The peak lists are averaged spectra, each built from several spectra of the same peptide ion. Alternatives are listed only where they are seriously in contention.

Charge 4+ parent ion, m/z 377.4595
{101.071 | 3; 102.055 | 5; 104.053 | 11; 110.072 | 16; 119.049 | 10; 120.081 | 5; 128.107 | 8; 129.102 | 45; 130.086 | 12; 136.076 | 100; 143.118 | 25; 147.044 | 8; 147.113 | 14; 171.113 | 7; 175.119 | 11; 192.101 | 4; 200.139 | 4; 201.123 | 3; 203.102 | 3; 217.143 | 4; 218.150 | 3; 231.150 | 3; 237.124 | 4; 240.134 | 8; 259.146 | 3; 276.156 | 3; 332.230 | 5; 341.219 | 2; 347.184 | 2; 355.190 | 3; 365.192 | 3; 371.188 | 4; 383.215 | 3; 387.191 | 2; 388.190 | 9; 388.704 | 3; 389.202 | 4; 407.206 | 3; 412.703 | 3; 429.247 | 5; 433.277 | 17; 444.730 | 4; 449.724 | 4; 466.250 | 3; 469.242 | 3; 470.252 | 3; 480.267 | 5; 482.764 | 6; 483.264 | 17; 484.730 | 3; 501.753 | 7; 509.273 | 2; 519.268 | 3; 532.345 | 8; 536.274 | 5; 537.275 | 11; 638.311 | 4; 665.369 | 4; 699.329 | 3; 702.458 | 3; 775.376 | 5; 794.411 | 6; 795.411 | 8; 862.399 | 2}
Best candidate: YTEKGPEGLVTGKK (confidence 90%)
Formula: C67H111N17O22; Explained intensity: 43%; Order not shown by the fragments: Y1-E7, G12-K13
Peaks accounted for: immonium Y (136.076), y1-H2O+ (129.102), y4+ (433.277), y1+ (147.113), y1-NH3+ (130.086), y5+ (532.345), y3+ (332.230), immonium E (102.055), a2+ (237.124), y4++ (217.143), y7+ (702.458), b8+ (862.399)

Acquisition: This one is from Escherichia coli. These are HCD spectra.